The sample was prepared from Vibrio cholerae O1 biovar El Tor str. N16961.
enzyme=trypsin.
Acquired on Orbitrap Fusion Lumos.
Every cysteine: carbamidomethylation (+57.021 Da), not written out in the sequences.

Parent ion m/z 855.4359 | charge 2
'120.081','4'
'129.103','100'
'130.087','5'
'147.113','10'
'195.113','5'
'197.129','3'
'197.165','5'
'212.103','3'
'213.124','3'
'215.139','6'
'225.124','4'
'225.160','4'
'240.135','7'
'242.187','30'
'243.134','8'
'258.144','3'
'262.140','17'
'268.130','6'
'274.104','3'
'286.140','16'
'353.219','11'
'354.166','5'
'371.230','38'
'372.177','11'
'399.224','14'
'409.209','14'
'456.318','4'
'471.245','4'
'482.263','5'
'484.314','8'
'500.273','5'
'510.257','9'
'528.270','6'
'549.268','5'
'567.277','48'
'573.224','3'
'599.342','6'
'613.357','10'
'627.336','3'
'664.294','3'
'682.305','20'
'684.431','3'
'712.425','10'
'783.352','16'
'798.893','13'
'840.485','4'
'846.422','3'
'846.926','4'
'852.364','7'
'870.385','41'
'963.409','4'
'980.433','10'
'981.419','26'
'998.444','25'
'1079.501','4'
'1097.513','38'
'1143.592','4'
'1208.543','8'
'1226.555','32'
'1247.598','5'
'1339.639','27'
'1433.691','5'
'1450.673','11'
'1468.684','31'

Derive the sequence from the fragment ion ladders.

A precursor at m/z 855.4359 with charge 2+ means a neutral mass of 1708.857 Da.

The y ions, taken from the C-terminus, build up from water plus a proton (19.018):
y1 147.113: +128.095 = K
y2 262.140: +115.027 = D
y3 409.209: +147.069 = F
y4 510.257: +101.048 = T
y5 567.277: +57.020 = G
y6 682.305: +115.028 = D
y7 783.352: +101.047 = T
y8 870.385: +87.033 = S
y9 998.444: +128.059 = Q
y10 1097.513: +99.069 = V
y11 1226.555: +129.042 = E
y12 1339.639: +113.084 = L/I
y13 1468.684: +129.045 = E
Remaining mass between the last y ion and MH+: 241.18 = a gap (could be K + L/I, in either order)

From a start of one proton (1.007), the b ions read from the N-terminal end:
b2 242.187: +241.180 = a gap (could be K + L/I, in either order)
b3 371.230: +129.043 = E
b4 484.314: +113.084 = L/I
b5 613.357: +129.043 = E
b6 712.425: +99.068 = V
b7 840.485: +128.060 = Q
b ion 1143.592: +303.107 = an unresolved gap

The steps fix {241.180}ELEVQSTDGTFDK, where a mass stands for residues that they leave open. Read L as L or I.

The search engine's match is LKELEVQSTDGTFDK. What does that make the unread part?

LK accounts for the 241.180 gap (calc. 241.179).
The whole peptide comes to 1708.852 Da, against 1708.857 measured.

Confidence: 0.99
Peak assignments: 147.113 -> y1; 262.140 -> y2; 409.209 -> y3; 510.257 -> y4; 567.277 -> y5; 682.305 -> y6; 783.352 -> y7; 870.385 -> y8; 998.444 -> y9; 1097.513 -> y10; 1226.555 -> y11; 1339.639 -> y12; 1468.684 -> y13; 798.893 -> y14^2; 242.187 -> b2; 371.230 -> b3; 484.314 -> b4; 613.357 -> b5; 712.425 -> b6; 840.485 -> b7; 1143.592 -> b10; 129.103 -> y1-H2O; 130.087 -> y1-NH3; 664.294 -> y6-H2O; 980.433 -> y9-H2O; 981.419 -> y9-NH3; 1079.501 -> y10-H2O; 1208.543 -> y11-H2O; 1450.673 -> y13-H2O; 225.160 -> b2-NH3; 353.219 -> b3-H2O; 456.318 -> a4; 684.431 -> a6; 846.422 -> prec-H2O^2; 846.926 -> prec-NH3^2; 215.139 -> EL-CO internal; 225.124 -> EL-H2O internal; 240.135 -> KE-H2O internal; 243.134 -> EL internal; 258.144 -> KE internal; 274.104 -> TDG internal; 354.166 -> ELE-H2O internal; 372.177 -> ELE internal; 471.245 -> ELEV internal; 500.273 -> KELE internal; 120.081 -> immonium F